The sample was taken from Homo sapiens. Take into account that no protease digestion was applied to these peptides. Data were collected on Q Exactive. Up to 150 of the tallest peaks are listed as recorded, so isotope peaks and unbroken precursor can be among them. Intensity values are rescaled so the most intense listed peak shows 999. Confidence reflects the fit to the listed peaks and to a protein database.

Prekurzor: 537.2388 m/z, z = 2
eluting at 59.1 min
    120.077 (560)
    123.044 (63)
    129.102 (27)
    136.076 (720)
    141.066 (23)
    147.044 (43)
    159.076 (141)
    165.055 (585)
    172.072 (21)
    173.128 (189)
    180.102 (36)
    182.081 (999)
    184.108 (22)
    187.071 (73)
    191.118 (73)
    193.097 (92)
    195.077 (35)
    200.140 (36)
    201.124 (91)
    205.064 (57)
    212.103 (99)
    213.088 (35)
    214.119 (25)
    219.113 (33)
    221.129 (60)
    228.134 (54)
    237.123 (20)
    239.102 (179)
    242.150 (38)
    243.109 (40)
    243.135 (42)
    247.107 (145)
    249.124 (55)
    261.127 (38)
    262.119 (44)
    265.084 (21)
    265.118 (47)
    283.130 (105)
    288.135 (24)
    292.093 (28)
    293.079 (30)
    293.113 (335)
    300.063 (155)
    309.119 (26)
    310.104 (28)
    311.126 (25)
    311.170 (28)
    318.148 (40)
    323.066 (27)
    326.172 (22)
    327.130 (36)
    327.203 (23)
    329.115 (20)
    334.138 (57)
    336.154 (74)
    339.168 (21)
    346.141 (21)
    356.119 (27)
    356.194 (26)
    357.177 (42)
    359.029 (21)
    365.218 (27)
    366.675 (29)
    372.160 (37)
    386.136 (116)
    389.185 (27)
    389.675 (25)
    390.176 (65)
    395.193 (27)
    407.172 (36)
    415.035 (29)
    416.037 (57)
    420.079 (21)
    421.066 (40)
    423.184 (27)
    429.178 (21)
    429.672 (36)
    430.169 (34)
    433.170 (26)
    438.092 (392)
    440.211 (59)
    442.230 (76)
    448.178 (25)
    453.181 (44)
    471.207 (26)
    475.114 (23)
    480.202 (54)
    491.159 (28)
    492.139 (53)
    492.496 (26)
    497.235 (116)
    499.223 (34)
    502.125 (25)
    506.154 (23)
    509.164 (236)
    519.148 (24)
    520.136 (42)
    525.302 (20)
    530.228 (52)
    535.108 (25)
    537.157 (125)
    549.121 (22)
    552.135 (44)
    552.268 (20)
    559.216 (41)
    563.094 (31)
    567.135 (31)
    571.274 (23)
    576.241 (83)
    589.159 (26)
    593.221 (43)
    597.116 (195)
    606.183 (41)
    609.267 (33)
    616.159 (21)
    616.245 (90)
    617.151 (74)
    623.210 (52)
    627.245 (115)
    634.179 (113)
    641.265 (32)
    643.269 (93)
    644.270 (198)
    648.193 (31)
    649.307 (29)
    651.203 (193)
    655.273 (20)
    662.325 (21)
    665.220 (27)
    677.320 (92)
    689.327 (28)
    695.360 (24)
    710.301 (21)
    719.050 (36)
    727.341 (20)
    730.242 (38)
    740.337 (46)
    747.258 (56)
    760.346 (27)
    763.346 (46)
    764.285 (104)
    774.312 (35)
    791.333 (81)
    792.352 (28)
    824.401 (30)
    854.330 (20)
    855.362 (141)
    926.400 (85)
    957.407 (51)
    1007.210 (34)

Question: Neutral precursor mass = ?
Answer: Taking the proton mass 1.00728 off the m/z and then multiplying by 2 gives 1072.463 Da.

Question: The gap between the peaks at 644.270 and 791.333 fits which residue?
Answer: A difference of 147.063 is observed; it matches phenylalanine (F), residue mass 147.068.

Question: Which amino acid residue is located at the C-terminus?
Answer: Tyrosine (Y).

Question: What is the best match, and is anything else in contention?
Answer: NPDIGM[Oxidation]FTY
Confidence in the match: confident

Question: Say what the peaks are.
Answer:
immonium Y	136.076
y1	182.081
a2	184.108
b2-NH3	195.077
b2	212.103
y2-H2O	265.118
y2	283.130
b3-H2O	309.119
b3-NH3	310.104
IGM[Oxidation] internal	318.148
PDI internal	326.172
b3	327.130
b4-NH3	423.184
b4	440.211
GM[Oxidation]FT internal	453.181
b5	497.235
PDIGM[Oxidation] internal	530.228
y4-H2O	559.216
y5-H2O	616.245
b6-NH3	627.245
b6	644.270
b7-CH4SO	727.341
a7	763.346
b7-NH3	774.312
b7	791.333
Apparently also in the isolation window: DAFNQIM[Oxidation]GY [z=2] - b2 187.071, y2 239.102, b3 334.138, y3 386.136, y4 499.223, b5 576.241, b6 689.327